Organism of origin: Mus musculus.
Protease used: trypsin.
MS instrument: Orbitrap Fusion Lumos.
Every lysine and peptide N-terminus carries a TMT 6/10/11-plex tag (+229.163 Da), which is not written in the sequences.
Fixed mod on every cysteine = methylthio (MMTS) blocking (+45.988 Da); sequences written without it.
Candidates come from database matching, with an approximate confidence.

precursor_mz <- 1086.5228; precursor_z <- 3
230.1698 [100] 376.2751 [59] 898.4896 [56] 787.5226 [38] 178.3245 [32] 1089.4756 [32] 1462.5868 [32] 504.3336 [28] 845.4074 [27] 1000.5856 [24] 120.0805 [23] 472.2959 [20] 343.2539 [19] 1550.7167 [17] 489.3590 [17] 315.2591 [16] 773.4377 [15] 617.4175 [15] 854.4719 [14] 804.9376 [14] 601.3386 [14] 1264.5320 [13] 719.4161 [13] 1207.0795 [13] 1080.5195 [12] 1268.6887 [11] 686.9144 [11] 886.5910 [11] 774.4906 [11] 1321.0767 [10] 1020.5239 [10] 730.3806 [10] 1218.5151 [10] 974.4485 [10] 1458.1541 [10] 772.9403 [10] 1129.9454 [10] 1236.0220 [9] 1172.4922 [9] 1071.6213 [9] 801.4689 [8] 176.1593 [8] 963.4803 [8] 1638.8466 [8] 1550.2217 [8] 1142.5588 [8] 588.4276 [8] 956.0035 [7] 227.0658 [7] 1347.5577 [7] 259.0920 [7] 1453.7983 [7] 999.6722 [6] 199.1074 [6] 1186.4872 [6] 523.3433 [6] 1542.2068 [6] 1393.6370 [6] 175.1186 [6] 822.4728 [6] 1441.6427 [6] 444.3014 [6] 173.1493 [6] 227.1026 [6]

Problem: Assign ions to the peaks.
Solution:
m/z 376.28: y1 +K
m/z 504.33: y2 +Q
m/z 617.42: y3 +I
m/z 787.52: y5 +GL
m/z 886.59: y6 +V
m/z 999.67: y7 +L
m/z 1453.80: y11
m/z 898.49: y14^2 +GER
m/z 956.00: y15^2 +D
m/z 1020.52: y16^2 +E
m/z 1142.56: y18^2 +DE
m/z 1207.08: y19^2 +E
m/z 1393.64: y22^2 +EED
m/z 1458.15: y23^2 +E
m/z 343.25: b1 +L
m/z 472.30: b2 +E
m/z 601.34: b3 +E
m/z 730.38: b4 +E
m/z 845.41: b5 +D
m/z 974.45: b6 +E
m/z 1089.48: b7 +D
m/z 1218.52: b8 +E
m/z 1347.56: b9 +E
m/z 1462.59: b10 +D
m/z 1129.95: b17^2
m/z 1186.49: b18^2 +L
m/z 1236.02: b19^2 +V
m/z 1264.53: b20^2 +G
m/z 1321.08: b21^2 +L
m/z 1441.64: b23^2 +IQ
m/z 315.26: a1
m/z 444.30: a2
m/z 1080.52: prec-18^3
m/z 259.09: int. EE
m/z 120.08: imm. F
m/z 230.17: whole tag

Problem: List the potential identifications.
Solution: {"LEEEDEDEEDGERGCTFLVGLIQK": "99%"}

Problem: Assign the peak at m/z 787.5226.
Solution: mz=787.5226; ion=y5; description=the last 5 residues (GLIQK), charge 1+

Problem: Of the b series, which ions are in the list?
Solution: b1, b2, b3, b4, b5, b6, b7, b8, b9, b10, b17, b18, b19, b20, b21 and b23.

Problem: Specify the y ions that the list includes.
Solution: y1, y2, y3, y5, y6, y7, y11, y14, y15, y16, y18, y19, y22 and y23.

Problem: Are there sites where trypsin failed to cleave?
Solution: Count: 1. Location: after R13.